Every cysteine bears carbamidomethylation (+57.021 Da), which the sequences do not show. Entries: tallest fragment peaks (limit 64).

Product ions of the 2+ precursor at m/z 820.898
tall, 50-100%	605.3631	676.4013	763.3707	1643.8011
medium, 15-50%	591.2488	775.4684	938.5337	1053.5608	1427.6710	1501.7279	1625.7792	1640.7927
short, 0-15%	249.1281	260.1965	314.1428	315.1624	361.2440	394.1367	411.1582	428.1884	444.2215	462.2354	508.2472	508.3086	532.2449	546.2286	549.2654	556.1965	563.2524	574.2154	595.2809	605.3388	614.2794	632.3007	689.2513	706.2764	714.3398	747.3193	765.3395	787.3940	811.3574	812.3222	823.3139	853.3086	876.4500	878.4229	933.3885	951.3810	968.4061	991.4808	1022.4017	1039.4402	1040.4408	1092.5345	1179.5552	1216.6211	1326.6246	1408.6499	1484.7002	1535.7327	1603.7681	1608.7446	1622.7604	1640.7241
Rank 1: NVTFSTDLPASFEGR
Probability: 0.99
Formula: C72H109N19O25
Calculated monoisotopic mass: 1639.7842 Da
Share of listed intensity explained: 29%
Bonds covered: 9 of 14
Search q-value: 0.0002
Protein match: OsmC family protein (Amuc_1538, B2ULH2)
Protein positions: 26-40
Organism: Akkermansia muciniphila
Measured neutral mass: 1639.781 Da
Residues the ladder does not order: N1-V2, P9-A10, F12-R15
Matched peaks:
  315.1624 b3
  444.2215 b4-H2O
  462.2354 b4
  508.2472 y4
  532.2449 b5-NH3
  549.2654 b5
  595.2809 y5
  632.3007 b6-H2O
  714.3398 y13^2
  747.3193 b7-H2O
  763.3707 y7
  765.3395 b7
  876.4500 y8
  878.4229 b8
  991.4808 y9
  1092.5345 y10
  1179.5552 y11
  1326.6246 y12
  1427.6710 y13
  1640.7927 p

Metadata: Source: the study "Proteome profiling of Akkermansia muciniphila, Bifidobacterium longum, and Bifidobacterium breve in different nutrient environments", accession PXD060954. The sample was prepared from Akkermansia muciniphila ATCC BAA-835. Recorded for this sample: strain: ATCC BAA-835; treatment: monoculture; medium: BHI base medium; material: cell pellet; time: 24 h. The enzyme used for digestion was trypsin. MS used: timsTOF Pro.